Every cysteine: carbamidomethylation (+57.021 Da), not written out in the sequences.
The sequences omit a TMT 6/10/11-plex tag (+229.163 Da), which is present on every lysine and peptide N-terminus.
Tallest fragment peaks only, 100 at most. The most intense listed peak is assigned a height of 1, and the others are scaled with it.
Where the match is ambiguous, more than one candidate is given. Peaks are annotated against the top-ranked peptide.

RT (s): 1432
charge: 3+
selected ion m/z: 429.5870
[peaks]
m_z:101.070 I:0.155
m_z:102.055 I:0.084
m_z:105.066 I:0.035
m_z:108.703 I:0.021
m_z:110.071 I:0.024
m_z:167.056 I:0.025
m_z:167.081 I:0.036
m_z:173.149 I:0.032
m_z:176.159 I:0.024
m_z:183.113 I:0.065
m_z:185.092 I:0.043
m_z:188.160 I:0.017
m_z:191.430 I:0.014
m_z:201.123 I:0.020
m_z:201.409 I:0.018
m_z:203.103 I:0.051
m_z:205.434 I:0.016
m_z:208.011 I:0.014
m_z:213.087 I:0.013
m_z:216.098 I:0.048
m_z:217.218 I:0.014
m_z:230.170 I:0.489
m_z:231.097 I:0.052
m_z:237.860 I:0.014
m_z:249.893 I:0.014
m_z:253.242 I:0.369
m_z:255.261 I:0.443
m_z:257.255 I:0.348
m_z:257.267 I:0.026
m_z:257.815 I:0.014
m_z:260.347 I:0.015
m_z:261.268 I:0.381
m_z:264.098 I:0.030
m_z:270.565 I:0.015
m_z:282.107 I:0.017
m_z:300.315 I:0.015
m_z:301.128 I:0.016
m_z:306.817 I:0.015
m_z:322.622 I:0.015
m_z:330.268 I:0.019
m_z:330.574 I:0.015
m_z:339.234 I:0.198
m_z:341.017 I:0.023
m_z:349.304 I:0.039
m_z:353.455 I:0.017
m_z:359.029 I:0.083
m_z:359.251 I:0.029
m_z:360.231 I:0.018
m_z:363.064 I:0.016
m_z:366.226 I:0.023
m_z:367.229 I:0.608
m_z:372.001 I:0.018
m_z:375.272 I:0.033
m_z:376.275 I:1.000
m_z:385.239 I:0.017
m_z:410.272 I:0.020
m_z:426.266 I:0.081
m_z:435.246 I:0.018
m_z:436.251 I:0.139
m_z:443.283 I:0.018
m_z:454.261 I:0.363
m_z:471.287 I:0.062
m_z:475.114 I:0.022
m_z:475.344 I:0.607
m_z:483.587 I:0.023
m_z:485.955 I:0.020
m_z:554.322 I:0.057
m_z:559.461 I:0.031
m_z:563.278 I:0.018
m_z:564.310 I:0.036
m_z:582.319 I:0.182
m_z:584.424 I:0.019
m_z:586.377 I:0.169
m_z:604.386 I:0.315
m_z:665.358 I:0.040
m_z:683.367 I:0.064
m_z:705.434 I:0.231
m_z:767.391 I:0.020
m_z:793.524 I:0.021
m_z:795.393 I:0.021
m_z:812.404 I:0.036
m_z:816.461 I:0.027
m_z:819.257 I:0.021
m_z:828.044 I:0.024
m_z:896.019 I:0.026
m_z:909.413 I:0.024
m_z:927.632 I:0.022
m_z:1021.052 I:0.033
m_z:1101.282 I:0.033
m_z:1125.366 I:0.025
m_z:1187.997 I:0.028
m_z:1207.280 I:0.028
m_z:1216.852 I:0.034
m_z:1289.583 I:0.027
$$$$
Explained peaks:
376.28,y1
475.34,y2
604.39,y3
705.43,y4
367.23,b1
454.26,b2
582.32,b3
683.37,b4
812.40,b5
359.25,y1-NH3
586.38,y3-H2O
816.46,y5-NH3
436.25,b2-H2O
564.31,b3-H2O
665.36,b4-H2O
339.23,a1
426.27,a2
554.32,a3
203.10,int. TE-CO
213.09,int. TE-H2O
216.10,int. SQ
231.10,int. TE
101.07,Imm-Q
102.06,Imm-E
110.07,Imm-H
230.17,intact tag
Leading candidate: HSQTEVK (very high)
Elemental formula: C50[13C]8H97N13[15N]2O17; Theoretical neutral mass: 1285.7396 Da; Bond coverage: 6 of 6; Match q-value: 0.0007; Observed mass: 1285.739 Da

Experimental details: Sample organism: Mytilus galloprovincialis. Sample details: run type: fraction series; material: gills; mixed conditions: control, solvent control (acetone) and TDCPP 10 µg/L at 7 and 28 days; extract: high pH reversed-phase peptide fraction; fraction: fraction 3. Enzyme used for proteolysis: trypsin. Instrument of acquisition: LTQ Orbitrap Elite.